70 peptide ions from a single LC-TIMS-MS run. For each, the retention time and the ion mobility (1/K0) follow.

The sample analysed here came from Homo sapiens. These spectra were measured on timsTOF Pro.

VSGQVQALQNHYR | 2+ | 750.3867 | 29.0 min | 1.050
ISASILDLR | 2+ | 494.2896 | 61.3 min | 0.840
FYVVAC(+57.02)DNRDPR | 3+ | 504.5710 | 34.8 min | 0.815
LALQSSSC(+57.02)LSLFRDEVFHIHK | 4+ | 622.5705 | 71.9 min | 0.882
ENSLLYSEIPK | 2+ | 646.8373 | 57.0 min | 0.966
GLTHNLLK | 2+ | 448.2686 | 25.7 min | 0.835
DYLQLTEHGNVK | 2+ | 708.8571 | 41.7 min | 1.028
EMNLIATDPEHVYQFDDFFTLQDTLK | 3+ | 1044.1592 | 102.3 min | 1.098
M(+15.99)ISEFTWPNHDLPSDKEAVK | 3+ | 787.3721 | 54.5 min | 0.960
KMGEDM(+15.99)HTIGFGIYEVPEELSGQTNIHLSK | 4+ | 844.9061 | 74.0 min | 1.043
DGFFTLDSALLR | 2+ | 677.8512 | 93.3 min | 0.975
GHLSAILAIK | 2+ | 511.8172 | 45.7 min | 0.887
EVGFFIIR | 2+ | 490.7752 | 73.3 min | 0.839
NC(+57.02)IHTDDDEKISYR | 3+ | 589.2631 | 26.8 min | 0.858
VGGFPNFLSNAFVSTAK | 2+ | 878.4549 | 89.3 min | 1.119
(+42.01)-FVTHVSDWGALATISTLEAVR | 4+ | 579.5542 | 81.3 min | 0.822
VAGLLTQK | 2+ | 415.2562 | 30.0 min | 0.778
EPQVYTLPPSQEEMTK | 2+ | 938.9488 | 51.6 min | 1.132
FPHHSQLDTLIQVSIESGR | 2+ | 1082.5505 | 64.0 min | 1.220
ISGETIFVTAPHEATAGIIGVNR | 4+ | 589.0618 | 71.2 min | 0.882
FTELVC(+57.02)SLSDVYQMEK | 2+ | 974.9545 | 80.9 min | 1.165
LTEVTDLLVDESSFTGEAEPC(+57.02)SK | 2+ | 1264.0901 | 83.4 min | 1.304
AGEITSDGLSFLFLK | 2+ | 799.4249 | 94.2 min | 1.043
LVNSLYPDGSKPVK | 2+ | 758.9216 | 37.4 min | 1.087
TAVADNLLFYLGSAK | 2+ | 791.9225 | 86.6 min | 1.045
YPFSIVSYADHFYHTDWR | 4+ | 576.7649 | 81.8 min | 0.886
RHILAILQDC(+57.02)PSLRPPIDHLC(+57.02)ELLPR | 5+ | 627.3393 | 82.3 min | 0.951
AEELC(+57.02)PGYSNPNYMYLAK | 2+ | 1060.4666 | 62.2 min | 1.206
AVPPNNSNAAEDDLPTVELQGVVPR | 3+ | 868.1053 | 75.3 min | 1.089
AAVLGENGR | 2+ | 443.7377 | 18.7 min | 0.789
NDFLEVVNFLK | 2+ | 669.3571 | 95.8 min | 0.978
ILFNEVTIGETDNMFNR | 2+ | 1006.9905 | 83.2 min | 1.175
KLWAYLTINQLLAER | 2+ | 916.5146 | 87.3 min | 1.147
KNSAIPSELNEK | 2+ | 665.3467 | 26.6 min | 0.942
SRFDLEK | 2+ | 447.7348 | 21.8 min | 0.828
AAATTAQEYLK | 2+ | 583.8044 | 34.2 min | 0.924
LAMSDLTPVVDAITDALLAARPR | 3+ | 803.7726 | 112.1 min | 1.013
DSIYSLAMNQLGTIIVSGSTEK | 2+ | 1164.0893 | 103.7 min | 1.258
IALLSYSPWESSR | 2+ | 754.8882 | 75.6 min | 1.027
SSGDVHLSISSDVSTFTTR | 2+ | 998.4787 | 59.1 min | 1.164
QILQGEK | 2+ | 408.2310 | 16.6 min | 0.765
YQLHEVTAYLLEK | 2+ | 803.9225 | 62.3 min | 1.069
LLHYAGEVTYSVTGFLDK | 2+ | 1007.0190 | 73.6 min | 1.204
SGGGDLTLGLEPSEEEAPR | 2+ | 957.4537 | 58.8 min | 1.128
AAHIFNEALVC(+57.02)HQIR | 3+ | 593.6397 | 44.4 min | 0.902
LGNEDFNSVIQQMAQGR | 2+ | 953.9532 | 77.1 min | 1.122
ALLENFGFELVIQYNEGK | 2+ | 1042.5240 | 103.0 min | 1.294
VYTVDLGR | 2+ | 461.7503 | 40.2 min | 0.863
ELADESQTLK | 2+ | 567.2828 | 30.0 min | 0.893
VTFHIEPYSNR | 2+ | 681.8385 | 42.7 min | 0.973
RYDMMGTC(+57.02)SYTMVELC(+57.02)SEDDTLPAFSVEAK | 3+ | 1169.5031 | 86.4 min | 1.118
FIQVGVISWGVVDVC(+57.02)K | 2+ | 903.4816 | 91.3 min | 1.236
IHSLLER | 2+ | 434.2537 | 21.6 min | 0.834
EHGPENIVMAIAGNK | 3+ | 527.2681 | 57.8 min | 0.825
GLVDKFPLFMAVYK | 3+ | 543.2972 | 88.8 min | 0.832
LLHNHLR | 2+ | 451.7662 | 3.2 min | 0.825
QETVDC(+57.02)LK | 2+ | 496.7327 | 24.4 min | 0.826
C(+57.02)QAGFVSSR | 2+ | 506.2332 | 22.1 min | 0.843
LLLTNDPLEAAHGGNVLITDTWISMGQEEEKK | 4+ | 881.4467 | 90.5 min | 1.136
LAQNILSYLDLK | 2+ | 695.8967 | 87.5 min | 0.998
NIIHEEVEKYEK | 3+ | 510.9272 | 35.6 min | 0.805
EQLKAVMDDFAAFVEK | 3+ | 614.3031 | 86.0 min | 0.902
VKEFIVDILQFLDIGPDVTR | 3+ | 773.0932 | 110.3 min | 0.919
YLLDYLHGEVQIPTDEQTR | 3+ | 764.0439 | 76.0 min | 0.929
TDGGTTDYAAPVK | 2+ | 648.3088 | 30.1 min | 0.936
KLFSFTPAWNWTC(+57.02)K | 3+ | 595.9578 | 77.4 min | 0.842
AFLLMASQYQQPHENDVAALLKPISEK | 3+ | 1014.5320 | 82.4 min | 1.160
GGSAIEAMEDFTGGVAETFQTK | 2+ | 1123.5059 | 93.3 min | 1.227
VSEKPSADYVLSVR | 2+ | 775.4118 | 43.2 min | 1.040
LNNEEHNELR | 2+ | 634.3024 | 15.1 min | 0.946